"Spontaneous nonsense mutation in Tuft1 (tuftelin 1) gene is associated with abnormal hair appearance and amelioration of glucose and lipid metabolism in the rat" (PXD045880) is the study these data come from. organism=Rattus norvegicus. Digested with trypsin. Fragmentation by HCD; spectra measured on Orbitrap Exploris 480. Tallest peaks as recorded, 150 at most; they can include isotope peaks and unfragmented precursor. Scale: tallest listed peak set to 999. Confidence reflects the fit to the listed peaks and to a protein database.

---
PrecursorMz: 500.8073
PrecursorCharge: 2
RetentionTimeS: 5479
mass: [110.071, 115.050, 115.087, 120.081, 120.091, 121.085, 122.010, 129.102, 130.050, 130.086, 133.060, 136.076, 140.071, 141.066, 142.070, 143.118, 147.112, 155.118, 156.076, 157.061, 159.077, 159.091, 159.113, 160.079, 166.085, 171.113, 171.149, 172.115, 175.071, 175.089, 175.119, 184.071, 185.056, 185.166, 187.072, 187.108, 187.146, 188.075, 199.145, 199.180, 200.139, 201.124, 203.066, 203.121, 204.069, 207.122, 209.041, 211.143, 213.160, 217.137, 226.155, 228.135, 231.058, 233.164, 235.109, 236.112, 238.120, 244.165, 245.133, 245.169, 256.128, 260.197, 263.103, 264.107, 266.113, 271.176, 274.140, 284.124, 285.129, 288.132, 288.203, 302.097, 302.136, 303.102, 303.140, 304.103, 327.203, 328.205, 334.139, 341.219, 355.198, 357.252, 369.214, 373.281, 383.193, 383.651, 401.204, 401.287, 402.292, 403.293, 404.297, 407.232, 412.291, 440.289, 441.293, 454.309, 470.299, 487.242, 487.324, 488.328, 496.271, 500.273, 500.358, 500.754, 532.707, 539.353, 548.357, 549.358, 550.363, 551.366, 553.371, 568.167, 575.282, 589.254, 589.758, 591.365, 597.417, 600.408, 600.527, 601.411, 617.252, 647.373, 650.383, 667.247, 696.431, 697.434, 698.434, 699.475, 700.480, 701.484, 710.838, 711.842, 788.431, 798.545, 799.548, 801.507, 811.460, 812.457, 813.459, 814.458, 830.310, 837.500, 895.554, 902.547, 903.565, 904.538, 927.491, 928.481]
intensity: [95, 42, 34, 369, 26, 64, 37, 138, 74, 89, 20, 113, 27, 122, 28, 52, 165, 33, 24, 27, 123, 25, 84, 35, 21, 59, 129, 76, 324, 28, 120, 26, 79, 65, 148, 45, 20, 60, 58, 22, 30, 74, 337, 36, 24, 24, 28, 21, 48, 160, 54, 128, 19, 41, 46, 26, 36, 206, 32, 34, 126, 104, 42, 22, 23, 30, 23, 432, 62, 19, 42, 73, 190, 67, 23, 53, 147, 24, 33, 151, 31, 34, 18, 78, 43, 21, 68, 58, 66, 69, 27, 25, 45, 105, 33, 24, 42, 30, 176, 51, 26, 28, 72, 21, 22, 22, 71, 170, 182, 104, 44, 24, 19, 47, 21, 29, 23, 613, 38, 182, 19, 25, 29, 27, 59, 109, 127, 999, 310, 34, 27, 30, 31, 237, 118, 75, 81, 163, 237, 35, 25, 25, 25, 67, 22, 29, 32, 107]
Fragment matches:
147.112: y1 +K
260.197: y2 +L
373.281: y3 +L
487.324: y4 +N
244.165: y4²⁺
600.408: y5 +L
699.475: y6 +V
798.545: y7 +V
203.066: b2 +DS
302.136: b3 +V
401.204: b4 +V
129.102: y1-H2O
130.086: y1-NH3
470.299: y4-NH3
185.056: b2-H2O
284.124: b3-H2O
383.193: b4-H2O
496.271: b5-H2O
175.071: a2
274.140: a3
159.113: int(SV-CO)
171.149: int(VV-CO)
185.166: int(VL-CO)
187.108: int(SV)
199.145: int(VV)
200.139: int(LN-CO)
213.160: int(VL)
228.135: int(LN)
327.203: int(VLN)
341.219: int(LNL)
440.289: int(VLNL)
204.069: b2 isotope
285.129: b3-H2O isotope
303.140: b3 isotope
328.205: int(VLN) isotope
441.293: int(VLNL) isotope
488.328: y4 isotope
601.411: y5 isotope
700.480: y6 isotope
701.484: y6 2nd isotope
799.548: y7 isotope
Hits:
- DSVVLNLLK (confidence 99%)
Modified residues: none | Theoretical neutral mass: 999.5964 Da | Error: +3.6 ppm | Bond coverage: 7 of 8 | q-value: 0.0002 | Protein: Centromere/kinetochore protein zw10 homolog (Zw10, Q4V8C2) | Position in protein: 102-110 | Protein's organism: Rattus norvegicus